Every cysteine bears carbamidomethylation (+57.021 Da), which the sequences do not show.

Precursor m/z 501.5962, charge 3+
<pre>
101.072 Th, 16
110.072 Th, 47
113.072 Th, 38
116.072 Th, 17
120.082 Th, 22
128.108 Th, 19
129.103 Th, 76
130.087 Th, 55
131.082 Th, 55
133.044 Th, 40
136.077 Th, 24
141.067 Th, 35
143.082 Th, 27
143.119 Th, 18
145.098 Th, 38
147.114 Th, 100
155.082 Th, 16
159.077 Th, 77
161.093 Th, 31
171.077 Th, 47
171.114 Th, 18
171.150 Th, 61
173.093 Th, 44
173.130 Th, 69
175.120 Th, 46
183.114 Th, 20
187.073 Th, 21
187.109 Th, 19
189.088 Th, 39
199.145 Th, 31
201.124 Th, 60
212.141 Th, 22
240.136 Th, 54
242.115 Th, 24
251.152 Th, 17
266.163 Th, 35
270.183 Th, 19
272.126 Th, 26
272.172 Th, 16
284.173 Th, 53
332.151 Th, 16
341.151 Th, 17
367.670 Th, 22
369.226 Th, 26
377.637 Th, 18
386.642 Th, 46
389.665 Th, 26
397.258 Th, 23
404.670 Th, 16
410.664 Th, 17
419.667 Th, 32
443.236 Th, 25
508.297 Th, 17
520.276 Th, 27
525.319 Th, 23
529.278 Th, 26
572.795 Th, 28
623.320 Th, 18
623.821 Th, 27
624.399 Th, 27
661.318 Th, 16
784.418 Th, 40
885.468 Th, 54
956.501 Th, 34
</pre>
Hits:
1. GTVTSTATCVQLHK (secure, 99%)
Modifications: only the fixed ones
Monoisotopic mass: 1501.7559 Da
Precursor mass error: +7.2 ppm
Share of listed intensity explained: 46%
Bonds covered: 11 of 13
Source protein: Disco-interacting protein 2 homolog A (DIP2A, Q14689)
Protein's organism: Homo sapiens
Order taken from the database: G1-T2, C9-V10
Peak annotations:
Imm-Q	101.072
Imm-H	110.072
y1-H2O+	129.103
y1-NH3+	130.087
a2+	131.082
Imm-C(cam)	133.044
b2-H2O+	141.067
y1+	147.114
b2+	159.077
b3-H2O+	240.136
y2-H2O+	266.163
y2+	284.173
y3+	397.258
y7++	443.236
y9-H2O++	520.276
y4+	525.319
y9++	529.278
y10++	572.795
y11++	623.320
y11++ iso1	623.821
y6+	784.418
y7+	885.468
y8+	956.501

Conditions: Source species: Homo sapiens. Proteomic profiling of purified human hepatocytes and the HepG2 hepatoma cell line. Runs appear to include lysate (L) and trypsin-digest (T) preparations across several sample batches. Experimental condition: method: Q Exactive, LC-MS/MS. Proteolysis: trypsin. MS/MS fragmentation: HCD.